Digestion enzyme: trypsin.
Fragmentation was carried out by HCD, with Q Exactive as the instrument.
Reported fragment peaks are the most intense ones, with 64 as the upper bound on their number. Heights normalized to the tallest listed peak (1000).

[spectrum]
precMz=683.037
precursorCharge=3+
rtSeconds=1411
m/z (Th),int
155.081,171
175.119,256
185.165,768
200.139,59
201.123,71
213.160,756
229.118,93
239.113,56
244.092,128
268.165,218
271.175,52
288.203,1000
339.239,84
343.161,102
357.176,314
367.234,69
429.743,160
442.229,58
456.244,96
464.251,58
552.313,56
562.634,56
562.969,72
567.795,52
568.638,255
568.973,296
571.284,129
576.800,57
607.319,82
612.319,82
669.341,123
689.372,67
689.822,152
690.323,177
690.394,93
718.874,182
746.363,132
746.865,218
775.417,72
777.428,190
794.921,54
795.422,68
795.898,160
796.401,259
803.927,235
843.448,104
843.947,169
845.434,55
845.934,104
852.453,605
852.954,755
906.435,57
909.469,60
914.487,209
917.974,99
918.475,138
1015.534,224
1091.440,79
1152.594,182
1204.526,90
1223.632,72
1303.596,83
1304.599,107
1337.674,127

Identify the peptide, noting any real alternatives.
  LVMPGLVNAHTHSGMTILR: 99%

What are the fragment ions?
m/z 175.119: y1 +R
m/z 288.203: y2 +L
m/z 690.394: y6
m/z 777.428: y7 +S
m/z 914.487: y8 +H
m/z 1015.534: y9 +T
m/z 1152.594: y10 +H
m/z 576.800: y10++
m/z 1223.632: y11 +A
m/z 612.319: y11++
m/z 1337.674: y12 +N
m/z 669.341: y12++
m/z 718.874: y13++ +V
m/z 775.417: y14++ +L
m/z 803.927: y15++ +G
m/z 852.453: y16++ +P
m/z 568.638: y16+++
m/z 917.974: y17++ +M
m/z 213.160: b2 +LV
m/z 271.175: y2-NH3
m/z 567.795: y10-H2O++
m/z 794.921: y15-H2O++
m/z 843.448: y16-H2O++
m/z 843.947: y16-NH3++
m/z 909.469: y17-NH3++
m/z 185.165: a2
m/z 155.081: internal-PG
m/z 239.113: internal-HT
m/z 268.165: internal-PGL
m/z 367.234: internal-PGLV
m/z 552.313: internal-PGLVNA
m/z 568.973: y16+++ isotope
m/z 795.422: y15-H2O++ isotope
m/z 852.954: y16++ isotope
m/z 918.475: y17++ isotope